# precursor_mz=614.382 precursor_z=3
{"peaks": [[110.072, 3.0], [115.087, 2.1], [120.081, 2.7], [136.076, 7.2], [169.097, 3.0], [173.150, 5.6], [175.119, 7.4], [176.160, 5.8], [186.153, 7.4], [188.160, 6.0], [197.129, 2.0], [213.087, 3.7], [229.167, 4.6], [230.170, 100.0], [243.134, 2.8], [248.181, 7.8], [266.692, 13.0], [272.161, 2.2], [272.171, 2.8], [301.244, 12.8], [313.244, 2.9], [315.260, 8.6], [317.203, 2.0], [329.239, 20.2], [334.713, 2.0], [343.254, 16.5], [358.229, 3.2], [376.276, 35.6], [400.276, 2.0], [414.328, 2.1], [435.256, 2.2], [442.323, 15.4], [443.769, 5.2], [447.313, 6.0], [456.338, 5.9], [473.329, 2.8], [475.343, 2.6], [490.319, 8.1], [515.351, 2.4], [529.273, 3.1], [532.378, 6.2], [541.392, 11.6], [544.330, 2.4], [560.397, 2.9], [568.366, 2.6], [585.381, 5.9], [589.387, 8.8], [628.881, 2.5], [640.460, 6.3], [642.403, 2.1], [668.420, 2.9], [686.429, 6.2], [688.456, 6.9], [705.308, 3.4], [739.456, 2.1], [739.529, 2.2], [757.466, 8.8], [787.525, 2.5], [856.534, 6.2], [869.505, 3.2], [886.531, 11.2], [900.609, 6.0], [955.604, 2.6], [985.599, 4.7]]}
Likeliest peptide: (+229.16)-LLETAVVPAADRK(+229.16) (99%)
PTMs: a TMT 6/10/11-plex tag on the N-terminus and a TMT 6/10/11-plex tag on K13; Chemical formula: C77[13C]8H147N19[15N]2O23; Calculated mass: 1840.1188 Da; Intensity explained: 54%; Cleavages seen: 9 of 12; Order taken from the database: P8-D11
Explained peaks: 230.170 tag ion, 376.276 y1, 343.254 b1, 266.692 y2^2, 886.531 y6, 757.466 b5, 315.260 a1, 856.534 b6, 532.378 y2, 686.429 b4, 585.381 b3, 456.338 b2, 443.769 y6^2, 985.599 y7, 869.505 y6-17, 668.420 b4-18, 955.604 b7, 628.881 y10^2, 515.351 y2-17, 435.256 y6-17^2, 272.161 int. TAV, 739.456 b5-18

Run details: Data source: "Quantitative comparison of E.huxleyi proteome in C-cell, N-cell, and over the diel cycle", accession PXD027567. The origin of the sample is Emiliania huxleyi. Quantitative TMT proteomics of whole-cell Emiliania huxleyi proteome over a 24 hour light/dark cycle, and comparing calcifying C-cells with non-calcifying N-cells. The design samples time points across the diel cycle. Cells sonicated in SDS buffer, FASP/on-filter tryptic digest, TMT labelling, C18 desalting; nanoLC (EASY-nLC 1000, C18, 4 h gradient) on Q Exactive HF. Proteolysis was carried out with trypsin. Which instrument and fragmentation? Q Exactive HF and HCD.